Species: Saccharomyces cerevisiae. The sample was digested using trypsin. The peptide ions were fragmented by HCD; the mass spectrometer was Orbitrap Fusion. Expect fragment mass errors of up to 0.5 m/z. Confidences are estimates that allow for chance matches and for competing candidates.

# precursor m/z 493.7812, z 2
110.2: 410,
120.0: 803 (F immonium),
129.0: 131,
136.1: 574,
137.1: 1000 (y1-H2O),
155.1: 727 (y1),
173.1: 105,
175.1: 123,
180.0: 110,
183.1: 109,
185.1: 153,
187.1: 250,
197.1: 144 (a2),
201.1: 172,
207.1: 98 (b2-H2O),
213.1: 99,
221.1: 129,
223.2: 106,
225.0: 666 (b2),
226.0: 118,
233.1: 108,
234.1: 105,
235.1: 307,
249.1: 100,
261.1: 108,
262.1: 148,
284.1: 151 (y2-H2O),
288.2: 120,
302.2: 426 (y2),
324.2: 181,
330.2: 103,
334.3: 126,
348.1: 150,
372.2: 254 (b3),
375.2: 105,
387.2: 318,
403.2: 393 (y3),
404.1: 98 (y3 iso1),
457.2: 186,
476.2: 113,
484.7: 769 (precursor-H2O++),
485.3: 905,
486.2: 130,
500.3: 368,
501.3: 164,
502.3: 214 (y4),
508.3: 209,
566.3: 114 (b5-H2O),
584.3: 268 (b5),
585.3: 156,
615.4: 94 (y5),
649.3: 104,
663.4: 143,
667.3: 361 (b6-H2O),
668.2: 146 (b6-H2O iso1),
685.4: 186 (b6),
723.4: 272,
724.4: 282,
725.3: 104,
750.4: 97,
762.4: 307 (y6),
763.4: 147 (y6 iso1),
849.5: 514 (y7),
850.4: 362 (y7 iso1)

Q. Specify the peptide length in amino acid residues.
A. 8 amino acid residues.

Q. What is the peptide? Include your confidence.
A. HSFIVTFK(+8) 99%

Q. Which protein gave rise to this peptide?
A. Farnesyl pyrophosphate synthase (ERG20, P08524), residues 190 to 197.

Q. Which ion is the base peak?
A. Peak at m/z 137.1, assigned y1-H2O: the last residue (K), charge 1+ after loss of water.